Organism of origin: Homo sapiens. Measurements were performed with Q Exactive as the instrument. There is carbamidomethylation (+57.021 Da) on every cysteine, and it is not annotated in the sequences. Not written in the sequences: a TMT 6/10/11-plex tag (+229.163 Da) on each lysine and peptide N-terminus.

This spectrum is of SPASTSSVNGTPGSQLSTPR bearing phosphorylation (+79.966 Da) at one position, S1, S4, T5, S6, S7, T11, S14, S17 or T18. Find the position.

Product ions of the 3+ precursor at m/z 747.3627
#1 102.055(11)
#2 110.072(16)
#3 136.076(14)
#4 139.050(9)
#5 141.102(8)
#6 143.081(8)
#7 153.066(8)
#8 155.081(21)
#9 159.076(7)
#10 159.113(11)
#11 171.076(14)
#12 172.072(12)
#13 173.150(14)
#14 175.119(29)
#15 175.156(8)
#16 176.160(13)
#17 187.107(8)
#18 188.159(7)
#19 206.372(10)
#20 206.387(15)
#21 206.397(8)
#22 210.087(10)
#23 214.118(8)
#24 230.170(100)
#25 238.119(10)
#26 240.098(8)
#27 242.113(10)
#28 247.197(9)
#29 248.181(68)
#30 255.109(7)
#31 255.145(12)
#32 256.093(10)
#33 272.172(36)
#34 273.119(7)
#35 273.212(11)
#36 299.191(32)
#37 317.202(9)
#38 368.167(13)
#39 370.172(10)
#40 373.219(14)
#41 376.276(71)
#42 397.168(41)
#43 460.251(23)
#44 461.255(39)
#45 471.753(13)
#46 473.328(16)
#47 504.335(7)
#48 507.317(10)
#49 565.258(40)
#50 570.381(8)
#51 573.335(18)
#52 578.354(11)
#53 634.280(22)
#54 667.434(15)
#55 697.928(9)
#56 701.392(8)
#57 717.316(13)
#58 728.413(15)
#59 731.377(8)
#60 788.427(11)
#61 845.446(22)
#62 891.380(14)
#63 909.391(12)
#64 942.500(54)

On the basis of b(1) at 397.168 and b(3) at 565.258, the site that fits is S1, not S4. Take b(1) at 397.168 and b(3) at 565.258: this evidence fits S1 and not T5. The ion evidence from b(1) at 397.168 and b(3) at 565.258 matches a modified S1 and not a modification on S6. Site: S1. Peptide: S(+79.97)PASTSSVNGTPGSQLSTPR.

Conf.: 0.95
Interpreted peaks: y(1) (175.119), y(2) (272.172), y(3) (373.219), y(4) (460.251), y(5) (573.335), y(6) (701.392), y(7) (788.427), y(8) (845.446), y(9) (942.500), y(9)++ (471.753), b(1) (397.168), b(3) (565.258), y(2)-NH3 (255.145), b(4)-H2O (634.280), b(7)-H2O (909.391), internal-PGS (242.113), internal-NGT-H2O (255.109), internal-NGT (273.119), internal-NGTP (370.172), tag ion (230.170)